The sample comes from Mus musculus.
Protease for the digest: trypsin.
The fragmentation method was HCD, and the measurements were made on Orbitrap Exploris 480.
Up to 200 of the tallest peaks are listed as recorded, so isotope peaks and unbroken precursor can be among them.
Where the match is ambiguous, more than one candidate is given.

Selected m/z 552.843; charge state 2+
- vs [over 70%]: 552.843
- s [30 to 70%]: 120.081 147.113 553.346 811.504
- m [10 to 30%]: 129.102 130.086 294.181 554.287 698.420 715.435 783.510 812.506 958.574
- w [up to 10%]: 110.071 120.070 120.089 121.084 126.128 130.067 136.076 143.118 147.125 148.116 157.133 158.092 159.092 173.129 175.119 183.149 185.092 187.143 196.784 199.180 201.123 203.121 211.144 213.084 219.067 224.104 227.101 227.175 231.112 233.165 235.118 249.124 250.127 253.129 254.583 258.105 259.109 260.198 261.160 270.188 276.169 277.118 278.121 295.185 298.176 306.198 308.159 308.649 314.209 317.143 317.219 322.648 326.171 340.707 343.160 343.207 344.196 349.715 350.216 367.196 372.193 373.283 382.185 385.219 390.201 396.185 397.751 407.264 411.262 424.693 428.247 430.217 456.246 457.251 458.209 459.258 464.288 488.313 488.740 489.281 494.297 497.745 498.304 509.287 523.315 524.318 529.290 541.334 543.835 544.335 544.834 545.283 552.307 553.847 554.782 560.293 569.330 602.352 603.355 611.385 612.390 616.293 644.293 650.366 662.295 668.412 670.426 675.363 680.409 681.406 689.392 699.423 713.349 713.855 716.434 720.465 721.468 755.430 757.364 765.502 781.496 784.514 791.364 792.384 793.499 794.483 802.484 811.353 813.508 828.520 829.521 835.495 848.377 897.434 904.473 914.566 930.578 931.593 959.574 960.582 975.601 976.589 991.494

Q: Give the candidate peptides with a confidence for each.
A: RLDILSIFK - 0.99

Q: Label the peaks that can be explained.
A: 120.081 immonium F, 121.084 immonium F iso1, 129.102 y1-H2O+, 130.086 y1-NH3+, 147.113 y1+, 148.116 y1+ iso1, 173.129 internal LS-CO, 199.180 internal IL-CO, 201.123 internal LS, 227.175 internal IL, 233.165 internal IF-CO, 261.160 internal IF, 276.169 y2-H2O+, 294.181 y2+, 295.185 y2+ iso1, 306.198 b5++, 314.209 internal ILS, 340.707 b6-H2O++, 349.715 b6++, 350.216 b6++ iso1, 385.219 b3+, 407.264 y3+, 494.297 y4+, 498.304 b4+, 543.835 precursor-H2O++, 544.335 precursor-NH3++, 544.834 precursor-NH3++ iso1, 552.843 precursor++, 553.346 precursor++ iso1, 553.847 precursor++ iso2, 611.385 b5+, 612.390 b5+ iso1, 670.426 a6+, 680.409 b6-H2O+, 681.406 b6-H2O+ iso1, 698.420 b6+, 699.423 b6+ iso1, 720.465 y6+, 721.468 y6+ iso1, 783.510 a7+, 784.514 a7+ iso1, 793.499 b7-H2O+, 794.483 b7-NH3+, 811.504 b7+, 812.506 b7+ iso1, 813.508 b7+ iso2, 835.495 y7+, 930.578 a8+, 958.574 b8+, 959.574 b8+ iso1, 960.582 b8+ iso2